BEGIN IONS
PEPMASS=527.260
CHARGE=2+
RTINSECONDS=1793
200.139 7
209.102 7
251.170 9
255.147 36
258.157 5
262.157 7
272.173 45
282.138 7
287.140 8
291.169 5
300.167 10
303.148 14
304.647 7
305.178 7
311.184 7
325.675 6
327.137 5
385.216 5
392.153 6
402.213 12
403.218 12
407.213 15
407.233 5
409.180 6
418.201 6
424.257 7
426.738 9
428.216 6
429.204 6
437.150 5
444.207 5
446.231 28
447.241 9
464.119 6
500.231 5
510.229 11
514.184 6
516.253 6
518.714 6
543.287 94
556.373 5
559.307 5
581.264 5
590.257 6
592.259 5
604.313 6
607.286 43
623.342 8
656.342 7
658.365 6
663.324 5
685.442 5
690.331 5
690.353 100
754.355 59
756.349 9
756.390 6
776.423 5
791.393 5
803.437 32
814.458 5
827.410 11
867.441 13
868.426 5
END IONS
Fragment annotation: 409.180 -> y3+ +SM[Oxidation]R; 510.229 -> y4+ +T; 607.286 -> y5+ +P; 754.355 -> y6+ +F; 867.441 -> y7+ +L; 300.167 -> b2+ +WL; 447.241 -> b3+ +F; 258.157 -> y2-CH4SO+; 392.153 -> y3-NH3+; 543.287 -> y5-CH4SO+; 590.257 -> y5-NH3+; 690.353 -> y6-CH4SO+; 803.437 -> y7-CH4SO+; 272.173 -> a2+
Putative IDs: {"WLFPTSM[Oxidation]R": 0.99}
Formula: C49H72N12O12S | Theoretical neutral mass: 1052.5113 Da | Share of listed intensity explained: 53% | Backbone bonds with an ion: 5 of 7 | Protein match: Lysosomal thioesterase PPT2 (Ppt2, O35448) | Species: Mus musculus | Residues the ladder does not order: S6-R8

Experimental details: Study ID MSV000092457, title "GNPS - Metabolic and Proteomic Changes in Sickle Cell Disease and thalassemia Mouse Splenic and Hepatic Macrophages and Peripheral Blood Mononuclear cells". Sampled organism(s): Mus musculus. Sample conditions: material: spleen macrophages; health: beta-thalassemia; genotype: Hbbth3/+ (heterozygous beta1/beta2 globin deletion). Proteins were proteolysed with trypsin. Which instrument? timsTOF Pro 2.